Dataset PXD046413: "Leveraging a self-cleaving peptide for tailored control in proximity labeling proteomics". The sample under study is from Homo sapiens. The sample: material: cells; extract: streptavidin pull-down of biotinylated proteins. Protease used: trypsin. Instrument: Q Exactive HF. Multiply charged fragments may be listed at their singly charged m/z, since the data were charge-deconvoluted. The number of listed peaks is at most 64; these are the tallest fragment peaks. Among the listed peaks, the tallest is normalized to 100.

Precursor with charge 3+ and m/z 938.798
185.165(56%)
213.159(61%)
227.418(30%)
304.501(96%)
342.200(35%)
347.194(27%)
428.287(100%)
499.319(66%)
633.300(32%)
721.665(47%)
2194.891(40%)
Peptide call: VTRM(ox)EEAQPEMGPDVLVQTMGAPALK (tentative); alternatively IVEYLQSYDEITAMTGDGVNDAPALK at M+1 (doubtful); alternatively VTRMEEAQPEMGPDVLVQTM(ox)GAPALK (doubtful)
Observed mass: 2813.372 Da
Assigned peaks (best match): y4 at 428.287; y5 at 499.319; b5 at 633.300